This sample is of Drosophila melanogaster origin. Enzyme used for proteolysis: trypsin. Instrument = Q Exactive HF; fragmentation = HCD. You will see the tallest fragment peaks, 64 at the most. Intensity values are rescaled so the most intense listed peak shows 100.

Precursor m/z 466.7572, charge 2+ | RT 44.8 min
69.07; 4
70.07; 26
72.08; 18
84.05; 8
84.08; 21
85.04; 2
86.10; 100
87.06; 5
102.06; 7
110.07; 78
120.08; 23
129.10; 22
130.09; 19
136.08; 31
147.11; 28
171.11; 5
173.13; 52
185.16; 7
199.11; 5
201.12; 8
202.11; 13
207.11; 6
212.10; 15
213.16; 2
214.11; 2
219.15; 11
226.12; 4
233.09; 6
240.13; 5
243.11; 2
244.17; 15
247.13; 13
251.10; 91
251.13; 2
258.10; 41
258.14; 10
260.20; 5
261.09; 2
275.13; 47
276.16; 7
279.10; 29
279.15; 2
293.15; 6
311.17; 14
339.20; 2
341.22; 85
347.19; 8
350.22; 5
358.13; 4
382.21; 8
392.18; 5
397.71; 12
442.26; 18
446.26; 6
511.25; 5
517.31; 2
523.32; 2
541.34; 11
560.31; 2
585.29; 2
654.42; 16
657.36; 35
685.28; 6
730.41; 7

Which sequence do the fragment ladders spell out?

The precursor has m/z 466.7572 and charge 2+, which gives a neutral mass of 931.500 Da.

y series, read from the C-terminus, beginning at water plus a proton (19.018):
y1 147.11: +128.09 = K
y2 244.17: +97.06 = P
y3 341.22: +97.05 = P
y4 442.26: +101.04 = T
y5 541.34: +99.08 = V
y6 654.42: +113.08 = L/I
From the last y ion to the whole peptide (MH+): 278.09 = a gap that could be D + Y, or M + M(+15.99)

b ions read from the N-terminal end; the starting point is a proton (1.007):
b2 279.10: +278.09 = a gap that could be D + Y, or F + M, or M + M(+15.99)
b3 392.18: +113.08 = L/I

Putting the steps together: {278.09}LVTPPK. This is not a full sequence. L = Leu or Ile.

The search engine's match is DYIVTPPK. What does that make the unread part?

The gap of 278.09 is DY, calculated 278.090.
Its calculated mass is 931.501 Da, and the precursor gives 931.500.

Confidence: 99%
Identified fragments: 70.07 is immonium P, 72.08 is immonium V, 84.08 is immonium K-NH3, 86.10 is immonium L/I, 129.10 is y1-H2O, 130.09 is y1-NH3, 136.08 is immonium Y, 147.11 is y1, 171.11 is int(TP-CO), 173.13 is int(VT-CO), 185.16 is int(IV-CO), 199.11 is int(TP), 201.12 is int(VT), 213.16 is int(IV), 244.17 is y2, 251.10 is a2, 261.09 is b2-H2O, 279.10 is b2, 341.22 is y3, 392.18 is b3, 442.26 is y4, 523.32 is y5-H2O, 541.34 is y5, 654.42 is y6